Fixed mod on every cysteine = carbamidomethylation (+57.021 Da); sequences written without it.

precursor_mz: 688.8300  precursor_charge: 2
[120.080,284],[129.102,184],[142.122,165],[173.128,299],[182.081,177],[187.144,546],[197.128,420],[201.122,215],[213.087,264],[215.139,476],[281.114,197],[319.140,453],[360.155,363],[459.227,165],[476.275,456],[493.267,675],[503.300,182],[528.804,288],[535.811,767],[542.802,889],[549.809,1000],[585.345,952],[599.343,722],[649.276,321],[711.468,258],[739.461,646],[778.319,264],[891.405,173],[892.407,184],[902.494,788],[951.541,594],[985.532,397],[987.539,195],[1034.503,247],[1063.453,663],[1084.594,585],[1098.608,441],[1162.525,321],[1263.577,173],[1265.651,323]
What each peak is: 182.081 is y1, 319.140 is y2, 649.276 is y5, 778.319 is y6, 891.405 is y7, 1063.453 is y9, 1162.525 is y10, 1263.577 is y11, 215.139 is b2, 599.343 is b6, 197.128 is b2-18, 187.144 is a2, 892.407 is y7 isotope
Call: ITVGDLEGCIHY
How sure: very strong
Not ruled out: -
Chemical formula: C60H93N15O20S | Theoretical neutral mass: 1375.6442 Da | Mass error: +0.9 ppm | Explained intensity: 29% | Cleavages seen: 8 of 11 | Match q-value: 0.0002 | Protein match: TRAF2 and NCK-interacting protein kinase (TNIK, Q9UKE5) | Taxon: Homo sapiens | Precursor neutral mass: 1375.645 Da | Order not shown by the fragments: G4-D5, G8-I10

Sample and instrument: Source species: Homo sapiens. enzyme=chymotrypsin. Spectra were recorded on Orbitrap Eclipse using HCD fragmentation.